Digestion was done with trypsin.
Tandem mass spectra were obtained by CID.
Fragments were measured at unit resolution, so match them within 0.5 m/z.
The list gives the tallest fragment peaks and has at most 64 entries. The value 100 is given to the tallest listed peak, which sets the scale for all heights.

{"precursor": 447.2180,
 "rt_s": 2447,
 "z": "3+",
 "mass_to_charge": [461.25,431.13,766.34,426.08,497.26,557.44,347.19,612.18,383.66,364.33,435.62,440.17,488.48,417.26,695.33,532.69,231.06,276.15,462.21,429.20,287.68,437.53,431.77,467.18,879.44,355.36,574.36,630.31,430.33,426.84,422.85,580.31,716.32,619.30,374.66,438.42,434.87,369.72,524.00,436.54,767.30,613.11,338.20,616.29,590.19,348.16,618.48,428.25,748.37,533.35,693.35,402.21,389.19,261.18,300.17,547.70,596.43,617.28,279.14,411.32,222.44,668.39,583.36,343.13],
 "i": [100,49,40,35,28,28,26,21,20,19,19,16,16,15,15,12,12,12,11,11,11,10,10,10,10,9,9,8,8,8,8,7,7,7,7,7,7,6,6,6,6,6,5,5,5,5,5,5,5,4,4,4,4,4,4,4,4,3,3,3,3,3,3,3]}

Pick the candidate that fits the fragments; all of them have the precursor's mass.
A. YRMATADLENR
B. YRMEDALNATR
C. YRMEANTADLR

Which one? B, YRMEDALNATR. Number of matched b and y ions: 4 for A, 15 for B and 4 for C.

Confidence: 0.99
Marked peaks: 276.15: y2 +TR, 347.19: y3 +A, 461.25: y4 +N, 574.36: y5 +L, 287.68: y5 2+, 580.31: b4, 695.33: b5 +D, 766.34: b6 +A, 383.66: b6 2+, 879.44: b7 +L, 440.17: b7 2+, 497.26: b8 2+ +N, 532.69: b9 2+ +A, 583.36: b10 2+ +T, 431.13: b7-H2O 2+, 462.21: y4 isotope, 767.30: b6 isotope